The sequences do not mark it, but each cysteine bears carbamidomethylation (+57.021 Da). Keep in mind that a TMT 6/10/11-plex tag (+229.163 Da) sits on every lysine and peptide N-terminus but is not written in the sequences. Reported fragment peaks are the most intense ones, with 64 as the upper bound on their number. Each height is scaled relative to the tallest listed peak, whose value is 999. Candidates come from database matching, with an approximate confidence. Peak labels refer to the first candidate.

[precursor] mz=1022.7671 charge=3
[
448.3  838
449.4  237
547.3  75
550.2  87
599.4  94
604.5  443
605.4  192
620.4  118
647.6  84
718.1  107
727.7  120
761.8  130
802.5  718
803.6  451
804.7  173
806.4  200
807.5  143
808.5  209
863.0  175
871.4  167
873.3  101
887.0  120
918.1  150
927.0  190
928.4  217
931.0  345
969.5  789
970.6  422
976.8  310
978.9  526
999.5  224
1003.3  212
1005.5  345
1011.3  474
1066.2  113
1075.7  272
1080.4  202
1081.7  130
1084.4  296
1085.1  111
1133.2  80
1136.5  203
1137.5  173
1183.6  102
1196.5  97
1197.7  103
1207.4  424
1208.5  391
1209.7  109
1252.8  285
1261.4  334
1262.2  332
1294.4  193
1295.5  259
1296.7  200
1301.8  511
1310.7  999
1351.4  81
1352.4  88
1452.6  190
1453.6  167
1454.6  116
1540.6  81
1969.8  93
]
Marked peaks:
- y3, 448.3
- y4, 547.3
- y5, 604.5
- y7, 802.5
- y8, 969.5
- y16^2, 887.0
- b4, 620.4
- b6, 806.4
- b9, 1136.5
- b13, 1452.6
- b16^2, 871.4
- b18, 1969.8
- b13-H2O^2, 718.1
- b17-H2O^2, 927.0
- b18-H2O^2, 976.8
- b20-H3PO4^2, 1084.4
- b24-H3PO4^2, 1261.4
- y3 13C, 449.4
- y5 13C, 605.4
- y7 13C, 803.6
- y8 13C, 970.6
- b9 13C, 1137.5
- b13 13C, 1453.6
Proposed peptides:
1) MGSDGESDQASGTSSDEVQS(+79.97)PTGVCLR (prob. 95%)
PTMs: phosphorylation on S20 | Formula: C114[13C]4H194N34[15N]O54PS2 | Monoisotopic mass: 3065.2794 Da | Precursor error: +0.0 ppm | Explained intensity: 43% | Cleavages seen: 12 of 26 | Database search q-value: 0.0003 | From protein: Cyclin-dependent kinase 17 (CDK17, Q00537) | Protein positions: 103-129 | Species: Homo sapiens | Observed mass: 3065.279 Da | Residues the ladder does not order: M1-D4, G5-E6, S7-Q9, A10-S11, G12-T13, S14-D16, E17-V18, P21-T22, C25-R27

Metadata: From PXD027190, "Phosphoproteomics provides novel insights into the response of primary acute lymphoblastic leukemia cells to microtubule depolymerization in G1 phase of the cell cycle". This sample is of Homo sapiens origin. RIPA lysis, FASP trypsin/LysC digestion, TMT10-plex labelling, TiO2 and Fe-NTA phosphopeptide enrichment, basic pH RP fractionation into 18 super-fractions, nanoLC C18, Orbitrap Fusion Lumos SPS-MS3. Sample details: strain: ALL-5 primary acute lymphoblastic leukemia cells; material: cells (G1 phase, elutriated); health: acute lymphoblastic leukemia; medium: Iscove's Modified Dulbecco's Medium with supplements; extract: phosphopeptide enriched (TiO2 and Fe-NTA). The peptides come from proteins digested with trypsin. What were the spectra measured on? Orbitrap Fusion Lumos. Low-resolution MS/MS; allow 0.5 m/z on fragment masses.